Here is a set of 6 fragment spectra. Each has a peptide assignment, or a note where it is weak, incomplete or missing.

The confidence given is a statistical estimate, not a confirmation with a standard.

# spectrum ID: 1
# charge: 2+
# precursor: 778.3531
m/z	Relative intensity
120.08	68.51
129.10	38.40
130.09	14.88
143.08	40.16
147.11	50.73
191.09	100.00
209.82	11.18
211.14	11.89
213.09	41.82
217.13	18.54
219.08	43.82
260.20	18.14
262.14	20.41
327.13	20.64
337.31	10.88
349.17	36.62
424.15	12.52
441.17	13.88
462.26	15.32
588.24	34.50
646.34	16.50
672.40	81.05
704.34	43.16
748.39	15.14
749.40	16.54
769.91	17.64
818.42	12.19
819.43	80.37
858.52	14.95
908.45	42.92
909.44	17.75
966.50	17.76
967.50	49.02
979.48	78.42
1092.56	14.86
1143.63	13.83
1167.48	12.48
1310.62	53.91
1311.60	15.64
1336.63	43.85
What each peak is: 147.11 = y1 +K, 262.14 = y2 +D, 908.45 = y7, 979.48 = y8 +A, 1092.56 = y9 +L, 1336.63 = y11 +ED, 219.08 = b2 +SM, 129.10 = y1-H2O, 130.09 = y1-NH3, 191.09 = a2, 120.08 = imm. F
Candidates, best first:
- SMEDLAEEFQIDK at M+1 (high)

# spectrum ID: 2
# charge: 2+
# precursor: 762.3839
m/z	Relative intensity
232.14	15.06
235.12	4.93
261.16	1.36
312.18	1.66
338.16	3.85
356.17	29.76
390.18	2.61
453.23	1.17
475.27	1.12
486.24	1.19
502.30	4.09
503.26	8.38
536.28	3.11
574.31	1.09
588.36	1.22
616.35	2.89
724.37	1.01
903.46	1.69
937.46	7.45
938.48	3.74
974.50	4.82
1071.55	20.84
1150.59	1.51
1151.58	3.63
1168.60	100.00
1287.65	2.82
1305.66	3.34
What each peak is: 232.14 = y2 +GR, 574.31 = y5 +VQN(+0.98), 903.46 = y8 +TVE, 974.50 = y9 +A, 1071.55 = y10 +P, 536.28 = y10++, 1168.60 = y11 +P, 1305.66 = y12 +H, 356.17 = b3 +FAH, 453.23 = b4 +P, 1150.59 = y11-H2O, 1151.58 = y11-NH3, 1287.65 = y12-H2O, 338.16 = b3-H2O, 235.12 = int HP
Candidates, best first:
- FAHPPATVEVQN(+0.98)GR (fairly high)

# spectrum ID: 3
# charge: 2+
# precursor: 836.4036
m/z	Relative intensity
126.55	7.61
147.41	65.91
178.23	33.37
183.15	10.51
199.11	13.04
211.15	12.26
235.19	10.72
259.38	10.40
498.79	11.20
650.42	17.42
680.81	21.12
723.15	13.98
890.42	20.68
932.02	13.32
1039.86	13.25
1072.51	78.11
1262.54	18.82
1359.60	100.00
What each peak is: 890.42 = y8, 1262.54 = y12, 1359.60 = y13 +P, 211.15 = b2 +LP, 1072.51 = y10-H2O, 183.15 = a2, 199.11 = int PT
Candidates, best first:
- LPTPGDEASTEPDVSR at M+1 (medium)

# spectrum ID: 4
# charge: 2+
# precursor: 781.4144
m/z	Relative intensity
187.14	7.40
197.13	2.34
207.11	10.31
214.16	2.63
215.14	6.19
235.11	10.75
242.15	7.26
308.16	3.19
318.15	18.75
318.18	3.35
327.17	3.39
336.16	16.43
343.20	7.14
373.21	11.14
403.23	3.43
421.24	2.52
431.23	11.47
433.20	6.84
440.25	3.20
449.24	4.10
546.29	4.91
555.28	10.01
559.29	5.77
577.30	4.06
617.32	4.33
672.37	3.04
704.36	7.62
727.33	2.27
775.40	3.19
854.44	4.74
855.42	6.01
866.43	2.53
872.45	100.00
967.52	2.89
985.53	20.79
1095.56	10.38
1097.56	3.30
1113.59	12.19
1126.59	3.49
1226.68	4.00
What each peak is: 318.18 = y3 +GNK, 433.20 = y4 +N(+0.98), 546.29 = y5 +L, 617.32 = y6 +A, 704.36 = y7 +S, 775.40 = y8 +A, 872.45 = y9 +P, 985.53 = y10 +I, 1113.59 = y11 +Q, 1226.68 = y12 +I, 235.11 = b2 +SF, 336.16 = b3 +T, 449.24 = b4 +I, 577.30 = b5 +Q, 854.44 = y9-H2O, 855.42 = y9-NH3, 967.52 = y10-H2O, 318.15 = b3-H2O, 431.23 = b4-H2O, 559.29 = b5-H2O, 672.37 = b6-H2O, 207.11 = a2, 308.16 = a3, 421.24 = a4, 187.14 = int TI-CO, 197.13 = int TI-H2O, 214.16 = int IQ-CO, 215.14 = int TI, 242.15 = int IQ, 327.17 = int PASA, 343.20 = int TIQ, 440.25 = int PASAL, 555.28 = int PASALN(+0.98)
Candidates, best first:
- SFTIQIPASALN(+0.98)GNK (fairly high)

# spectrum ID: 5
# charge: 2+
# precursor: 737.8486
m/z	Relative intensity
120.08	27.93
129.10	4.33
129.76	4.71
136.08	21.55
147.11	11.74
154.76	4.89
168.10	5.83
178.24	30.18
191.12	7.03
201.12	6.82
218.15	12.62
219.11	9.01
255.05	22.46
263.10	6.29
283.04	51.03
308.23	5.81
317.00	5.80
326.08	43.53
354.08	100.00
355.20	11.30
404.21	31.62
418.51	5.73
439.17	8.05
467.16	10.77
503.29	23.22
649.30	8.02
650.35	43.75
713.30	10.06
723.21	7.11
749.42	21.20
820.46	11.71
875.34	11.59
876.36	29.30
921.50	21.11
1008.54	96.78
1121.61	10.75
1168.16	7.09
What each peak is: 147.11 = y1 +K, 218.15 = y2 +A, 404.21 = y4 +GE, 503.29 = y5 +V, 650.35 = y6 +F, 749.42 = y7 +V, 820.46 = y8 +A, 921.50 = y9 +T, 1008.54 = y10 +S, 1121.61 = y11 +L, 283.04 = b2 +C(+47.98)M, 354.08 = b3 +A, 467.16 = b4 +L, 129.10 = y1-H2O, 201.12 = y2-NH3, 255.05 = a2, 326.08 = a3, 439.17 = a4, 120.08 = imm. F
Candidates, best first:
- C(+47.98)MALSTAVFVGEAK (fairly high)

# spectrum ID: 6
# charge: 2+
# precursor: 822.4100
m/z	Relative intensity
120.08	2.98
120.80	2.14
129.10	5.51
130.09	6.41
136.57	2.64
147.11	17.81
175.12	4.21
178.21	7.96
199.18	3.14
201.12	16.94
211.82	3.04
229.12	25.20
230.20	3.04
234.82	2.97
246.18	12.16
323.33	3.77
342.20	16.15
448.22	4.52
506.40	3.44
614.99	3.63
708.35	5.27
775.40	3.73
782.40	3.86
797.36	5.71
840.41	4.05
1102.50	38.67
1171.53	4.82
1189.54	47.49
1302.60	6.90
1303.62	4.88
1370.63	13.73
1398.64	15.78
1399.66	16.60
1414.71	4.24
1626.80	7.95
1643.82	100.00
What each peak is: 147.11 = y1 +K, 246.18 = y2 +V, 797.36 = y7, 1102.50 = y10 +SFA, 1189.54 = y11 +S, 1302.60 = y12 +L, 708.35 = y13++ +L, 229.12 = b2 +EV, 342.20 = b3 +L, 1398.64 = b13, 129.10 = y1-H2O, 130.09 = y1-NH3, 1171.53 = y11-H2O, 201.12 = a2, 1643.82 = parent, 120.08 = imm. F
Candidates, best first:
- EVLLSSFAPSSEEVK plus a sodium ion in place of a proton (+21.982 Da), site not determined (fairly high)

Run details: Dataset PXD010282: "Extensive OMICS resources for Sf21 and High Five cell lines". Species listed for the study: Spodoptera frugiperda and Trichoplusia ni. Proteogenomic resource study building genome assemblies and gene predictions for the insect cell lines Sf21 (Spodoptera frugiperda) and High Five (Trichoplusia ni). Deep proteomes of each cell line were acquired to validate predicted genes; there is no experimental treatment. enzyme=trypsin. Processing: isotope clusters collapsed and converted to charge 1; other peaks left as measured.